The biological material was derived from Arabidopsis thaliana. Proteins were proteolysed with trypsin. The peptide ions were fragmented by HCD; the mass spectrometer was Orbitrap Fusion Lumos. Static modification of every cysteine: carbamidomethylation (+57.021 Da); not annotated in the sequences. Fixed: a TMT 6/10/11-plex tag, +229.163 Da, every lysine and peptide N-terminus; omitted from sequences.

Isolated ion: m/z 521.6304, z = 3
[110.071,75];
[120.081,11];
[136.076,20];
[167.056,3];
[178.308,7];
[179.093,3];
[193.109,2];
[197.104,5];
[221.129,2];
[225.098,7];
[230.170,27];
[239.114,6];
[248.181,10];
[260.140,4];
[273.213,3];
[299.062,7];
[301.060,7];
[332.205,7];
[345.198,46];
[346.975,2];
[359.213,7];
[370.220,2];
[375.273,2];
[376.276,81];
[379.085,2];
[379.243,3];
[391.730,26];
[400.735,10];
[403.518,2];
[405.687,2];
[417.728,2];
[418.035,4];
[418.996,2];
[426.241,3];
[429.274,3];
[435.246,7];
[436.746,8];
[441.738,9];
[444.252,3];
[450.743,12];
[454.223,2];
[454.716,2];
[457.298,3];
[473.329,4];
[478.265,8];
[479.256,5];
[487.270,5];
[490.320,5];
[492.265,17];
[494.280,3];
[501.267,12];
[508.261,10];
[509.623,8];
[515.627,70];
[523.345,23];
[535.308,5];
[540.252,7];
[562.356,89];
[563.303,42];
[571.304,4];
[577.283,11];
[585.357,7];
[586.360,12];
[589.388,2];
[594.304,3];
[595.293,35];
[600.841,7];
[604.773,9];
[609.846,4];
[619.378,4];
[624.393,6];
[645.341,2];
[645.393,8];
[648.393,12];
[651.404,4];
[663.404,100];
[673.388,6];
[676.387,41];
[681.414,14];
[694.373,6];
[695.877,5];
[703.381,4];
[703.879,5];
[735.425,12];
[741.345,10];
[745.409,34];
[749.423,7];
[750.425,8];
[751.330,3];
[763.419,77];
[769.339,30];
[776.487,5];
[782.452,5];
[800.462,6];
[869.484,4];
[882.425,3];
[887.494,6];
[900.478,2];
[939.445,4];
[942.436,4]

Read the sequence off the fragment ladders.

The precursor's neutral mass is 1561.869 Da, given m/z 521.6304 and charge 3+.

y ladder from the C-terminus, baseline water + proton = 19.018:
y1 376.276: +357.258 = K(+229.16)
y2 562.356: +186.080 = W
y3 663.404: +101.048 = T
y4 800.462: +137.058 = H
y5 887.494: +87.032 = S
Interval from the last y ion to the full peptide (MH+): 675.38 = an unresolved gap

b ladder (N-terminus first), start = proton (1.007):
b1 345.198: +344.191 = maybe D, after taking off the terminal +229.16
b2 492.265: +147.067 = F
b3 563.303: +71.038 = A
b4 676.387: +113.084 = L/I
b5 763.419: +87.032 = S
b6 900.478: +137.059 = H
What remains between the final b ion and the whole peptide (MH+, less water)? 644.39 = an unresolved gap

Partial sequence: <344.191>FALSHTWK. L = Leu or Ile.

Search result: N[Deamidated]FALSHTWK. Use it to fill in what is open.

The gap of 344.191 is [TMT6plex]-N[Deamidated], calculated 344.190.
The whole peptide comes to 1561.866 Da, against 1561.869 measured.

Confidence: secure, 99%
Labelled peaks: 110.071 -> immonium H | 120.081 -> immonium F | 197.104 -> internal SH-CO | 225.098 -> internal SH | 230.170 -> cleaved tag | 239.114 -> internal HT | 332.205 -> y3++ | 345.198 -> b1 | 376.276 -> y1 | 391.730 -> y4-H2O++ | 400.735 -> y4++ | 435.246 -> y5-H2O++ | 441.738 -> b6-H2O++ | 444.252 -> y5++ | 450.743 -> b6++ | 492.265 -> b2 | 501.267 -> b7++ | 515.627 -> p-H2O+++ | 535.308 -> a3 | 562.356 -> y2 | 563.303 -> b3 | 594.304 -> b8++ | 600.841 -> y8-H2O++ | 609.846 -> y8++ | 645.393 -> y3-H2O | 648.393 -> a4 | 663.404 -> y3 | 676.387 -> b4 | 735.425 -> a5 | 745.409 -> b5-H2O | 763.419 -> b5 | 782.452 -> y4-H2O | 800.462 -> y4 | 869.484 -> y5-H2O | 887.494 -> y5 | 900.478 -> b6